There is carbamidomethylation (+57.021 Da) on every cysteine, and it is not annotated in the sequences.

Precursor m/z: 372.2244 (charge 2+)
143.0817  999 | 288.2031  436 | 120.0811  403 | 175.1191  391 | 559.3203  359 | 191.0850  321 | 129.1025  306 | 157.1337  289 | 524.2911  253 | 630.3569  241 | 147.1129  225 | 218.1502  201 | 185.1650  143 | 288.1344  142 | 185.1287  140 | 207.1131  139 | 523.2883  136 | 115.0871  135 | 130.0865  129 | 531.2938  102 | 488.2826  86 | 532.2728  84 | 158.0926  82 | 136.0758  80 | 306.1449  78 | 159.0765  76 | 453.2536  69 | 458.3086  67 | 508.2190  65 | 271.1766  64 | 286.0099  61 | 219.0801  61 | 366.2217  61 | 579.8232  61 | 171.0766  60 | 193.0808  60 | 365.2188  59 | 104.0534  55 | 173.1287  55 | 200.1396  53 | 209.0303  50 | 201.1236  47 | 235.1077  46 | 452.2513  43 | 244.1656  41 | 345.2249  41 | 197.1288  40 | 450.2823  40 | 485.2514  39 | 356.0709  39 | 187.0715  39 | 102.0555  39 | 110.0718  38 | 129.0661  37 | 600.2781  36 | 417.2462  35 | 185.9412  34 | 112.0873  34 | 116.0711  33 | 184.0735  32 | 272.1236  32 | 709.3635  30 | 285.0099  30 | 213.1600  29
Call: LAAAELR
Confidence in the match: 0.90
Alternatives: LAAAEIR, probability 0.10
These differ only by I and L, which have the same mass.
Mods: none; Molecular formula: C32H58N10O10; Mass error: +0.7 ppm; Share of listed intensity explained: 29%; Order taken from the database: none
Annotation for the leading candidate: 175.1191 y1 +R, 288.2031 y2 +L, 417.2462 y3 +E, 488.2826 y4 +A, 559.3203 y5 +A, 630.3569 y6 +A, 185.1287 b2 +LA, 158.0926 y1-NH3, 271.1766 y2-NH3, 157.1337 a2, 272.1236 int(AAE), 102.0555 imm. E, 112.0873 imm. R-NH3

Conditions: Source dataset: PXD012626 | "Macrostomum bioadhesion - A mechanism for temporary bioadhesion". The sample material stems from Macrostomum lignano. Sample details: strain: DV1. The sample was digested using trypsin. Note that the data were acquired on Q Exactive with HCD fragmentation.